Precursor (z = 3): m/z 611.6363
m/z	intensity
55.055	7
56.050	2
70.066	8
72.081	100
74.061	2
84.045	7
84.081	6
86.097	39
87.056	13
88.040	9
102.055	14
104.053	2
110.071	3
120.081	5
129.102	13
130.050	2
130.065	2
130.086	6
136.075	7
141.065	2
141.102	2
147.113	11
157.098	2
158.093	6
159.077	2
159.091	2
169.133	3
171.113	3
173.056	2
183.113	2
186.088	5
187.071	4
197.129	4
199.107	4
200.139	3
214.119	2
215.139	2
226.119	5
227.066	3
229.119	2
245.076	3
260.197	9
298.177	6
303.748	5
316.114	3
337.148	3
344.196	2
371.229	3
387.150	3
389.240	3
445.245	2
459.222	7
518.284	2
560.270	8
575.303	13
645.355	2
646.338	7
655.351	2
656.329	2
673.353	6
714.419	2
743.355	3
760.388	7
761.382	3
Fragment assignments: 70.066 [Imm-P], 72.081 [Imm-V], 74.061 [y1 2+], 84.045 [Imm-E-H2O], 84.081 [Imm-K-NH3], 86.097 [Imm-L/I], 87.056 [Imm-N], 88.040 [Imm-D], 102.055 [Imm-E], 120.081 [Imm-F], 129.102 [y1-H2O], 130.086 [y1-NH3], 147.113 [y1], 157.098 [internal GV], 158.093 [internal NA-CO], 159.077 [internal GE-CO], 169.133 [internal PV-CO], 171.113 [a2], 173.056 [internal DG], 186.088 [internal NA], 187.071 [internal GE], 197.129 [internal PV], 199.107 [b2], 214.119 [internal VN], 227.066 [internal ED-H2O], 229.119 [internal DI], 245.076 [internal ED], 260.197 [y2], 298.177 [b3], 316.114 [internal GEE], 344.196 [internal PVF], 371.229 [y3-H2O], 387.150 [internal AGEE], 389.240 [y3], 445.245 [b4], 459.222 [internal PVFD], 518.284 [y4], 560.270 [b5], 575.303 [y5], 646.338 [y6], 655.351 [b6-H2O], 673.353 [b6], 743.355 [y7-NH3], 760.388 [y7]
Likeliest peptide: TPVFDIEDGVNAGEELK - 0.99
PTMs: none
Chemical formula: C80H125N19O30
Cleavages seen: 12 of 16
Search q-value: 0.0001
Protein match: Aspartate--tRNA(Asp/Asn) ligase (aspS, A0ABM9MLX5)
Position in protein: 108-124
Order taken from the database: T1-P2, E7-V10

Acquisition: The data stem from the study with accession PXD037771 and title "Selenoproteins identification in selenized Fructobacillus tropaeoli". Species of origin: Fructobacillus tropaeoli. The protease here was trypsin. Acquisition: HCD on Q Exactive HF.